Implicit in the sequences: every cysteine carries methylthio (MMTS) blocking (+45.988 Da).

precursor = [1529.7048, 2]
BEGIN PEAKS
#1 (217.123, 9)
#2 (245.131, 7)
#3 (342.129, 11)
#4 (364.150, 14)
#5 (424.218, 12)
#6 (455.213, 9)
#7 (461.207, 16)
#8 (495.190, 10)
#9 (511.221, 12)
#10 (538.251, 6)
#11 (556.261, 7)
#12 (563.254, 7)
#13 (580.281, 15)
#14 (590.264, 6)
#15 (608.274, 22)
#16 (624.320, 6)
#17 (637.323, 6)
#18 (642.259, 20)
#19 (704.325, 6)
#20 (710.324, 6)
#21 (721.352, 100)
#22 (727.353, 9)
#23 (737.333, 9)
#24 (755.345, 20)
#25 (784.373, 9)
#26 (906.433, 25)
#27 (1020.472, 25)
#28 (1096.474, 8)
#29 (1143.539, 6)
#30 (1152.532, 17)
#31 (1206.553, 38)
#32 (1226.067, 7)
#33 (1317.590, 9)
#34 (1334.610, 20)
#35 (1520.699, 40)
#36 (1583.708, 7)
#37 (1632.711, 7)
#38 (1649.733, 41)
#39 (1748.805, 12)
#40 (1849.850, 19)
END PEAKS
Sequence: MITDFFPEDITVEWQWNGQPAENYK
Confidence in the match: confident, 99%
PTMs: none
Formula: C141H196N32O43S
Mass error: +3.1 ppm
Intensity explained: 85%
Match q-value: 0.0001
Measured neutral mass: 3057.395 Da
Peptide ends: one end was not made by the enzyme
Stretches of unproven order: M1-I2, T3-D4, P7-D9, G18-Q19, P20-E22, N23-K25
Peaks accounted for: [(721.352, "y6"), (1649.733, "y13"), (1520.699, "y12"), (1206.553, "y10"), (1020.472, "y9"), (906.433, "y8"), (608.274, "b5"), (755.345, "b6"), (1334.610, "y11"), (1849.850, "y15"), (1152.532, "y19^2+"), (461.207, "b4"), (580.281, "a5"), (364.150, "TDF internal"), (1748.805, "y14"), (511.221, "TDFF internal"), (424.218, "y3"), (342.129, "PED internal"), (737.333, "b6-H2O"), (455.213, "PEDI internal"), (1317.590, "y11-NH3"), (727.353, "a6"), (1096.474, "b9"), (245.131, "b2"), (1632.711, "y13-NH3"), (556.261, "PEDIT internal"), (1226.067, "y20^2+"), (590.264, "b5-H2O"), (704.325, "y6-NH3")]

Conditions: Protein cleavage by trypsin. Note that the instrument was LTQ Orbitrap Elite.